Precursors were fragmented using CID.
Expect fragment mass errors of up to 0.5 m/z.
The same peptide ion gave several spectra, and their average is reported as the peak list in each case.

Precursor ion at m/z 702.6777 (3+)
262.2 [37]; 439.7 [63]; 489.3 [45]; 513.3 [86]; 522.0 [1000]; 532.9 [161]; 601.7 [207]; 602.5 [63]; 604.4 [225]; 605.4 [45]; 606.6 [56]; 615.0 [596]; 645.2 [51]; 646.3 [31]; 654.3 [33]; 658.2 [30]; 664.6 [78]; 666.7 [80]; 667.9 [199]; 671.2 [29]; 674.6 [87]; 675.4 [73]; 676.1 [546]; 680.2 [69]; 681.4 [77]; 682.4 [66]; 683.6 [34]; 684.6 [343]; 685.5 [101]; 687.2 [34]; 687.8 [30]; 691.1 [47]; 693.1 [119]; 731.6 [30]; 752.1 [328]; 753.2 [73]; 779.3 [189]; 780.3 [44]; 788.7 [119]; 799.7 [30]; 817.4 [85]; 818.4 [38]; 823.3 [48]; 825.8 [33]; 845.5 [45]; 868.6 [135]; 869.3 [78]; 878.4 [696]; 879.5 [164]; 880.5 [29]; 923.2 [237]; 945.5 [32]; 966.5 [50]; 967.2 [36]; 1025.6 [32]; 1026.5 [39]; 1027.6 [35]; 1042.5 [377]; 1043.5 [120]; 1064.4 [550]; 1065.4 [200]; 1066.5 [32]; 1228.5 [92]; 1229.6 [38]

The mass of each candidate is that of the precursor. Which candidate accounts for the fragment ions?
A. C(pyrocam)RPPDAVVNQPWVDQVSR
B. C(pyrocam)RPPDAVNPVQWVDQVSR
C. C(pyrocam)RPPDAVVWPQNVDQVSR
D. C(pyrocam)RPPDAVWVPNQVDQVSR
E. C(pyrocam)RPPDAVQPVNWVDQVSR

Best fit: C
Totals of matched b and y ions: 13 for A, 9 for B, 20 for C, 14 for D and 9 for E.

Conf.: 0.99
Matched peaks:
mz,ion
262.2,y_2
439.7,b_8^2+
489.3,y_4
522.0,y_9^2+
532.9,b_9^2+
604.4,y_5
605.4,y_5 isotope
615.0,y_10^2+
645.2,b_11^2+
680.2,b_6
752.1,b_13^2+
779.3,b_7
780.3,b_7 isotope
817.4,y_7
818.4,y_7 isotope
878.4,b_8
879.5,b_8 isotope
923.2,b_16^2+
945.5,y_8
966.5,b_17^2+
1042.5,y_9
1043.5,y_9 isotope
1064.4,b_9
1065.4,b_9 isotope
1228.5,y_10
1229.6,y_10 isotope